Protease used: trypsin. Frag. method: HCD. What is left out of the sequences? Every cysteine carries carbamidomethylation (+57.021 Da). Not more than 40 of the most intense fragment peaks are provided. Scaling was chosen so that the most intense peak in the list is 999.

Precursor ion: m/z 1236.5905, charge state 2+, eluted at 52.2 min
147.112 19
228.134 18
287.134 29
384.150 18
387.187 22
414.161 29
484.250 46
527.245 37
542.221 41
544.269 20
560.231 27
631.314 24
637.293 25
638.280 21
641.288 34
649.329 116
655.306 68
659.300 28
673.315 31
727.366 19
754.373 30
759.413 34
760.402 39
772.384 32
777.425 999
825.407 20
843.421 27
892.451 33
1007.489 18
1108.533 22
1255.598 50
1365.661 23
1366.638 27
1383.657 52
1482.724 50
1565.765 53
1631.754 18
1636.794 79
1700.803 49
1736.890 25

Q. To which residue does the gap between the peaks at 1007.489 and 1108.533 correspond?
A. The match is threonine (T): gap 101.044, residue mass 101.048.

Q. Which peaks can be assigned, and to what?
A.
y(1) +K 147.11
y(6) 777.43
y(7) +D 892.45
y(8) +D 1007.49
y(9) +T 1108.53
y(10) +F 1255.60
y(11) +Q 1383.66
y(12) +V 1482.72
y(14) +AM(ox) 1700.80
b(4) 387.19
b(7) +GTQ 673.32
b(8) +V 772.38
b(9) +A 843.42
y(6)-H2O 759.41
y(6)-NH3 760.40
y(11)-NH3 1366.64
y(13)-CH4SO 1565.77
y(14)-CH4SO 1636.79
b(6)-H2O 527.25
b(7)-H2O 655.31
b(8)-H2O 754.37
b(9)-H2O 825.41
b(16)-CH4SO 1631.75
internal QV 228.13
internal GTQ 287.13
internal PRTE 484.25

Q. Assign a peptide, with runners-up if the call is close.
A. IGTDGTQVAM(ox)VQFTDDPRTEFK
How sure: 99%
Lower-ranked matches: nothing close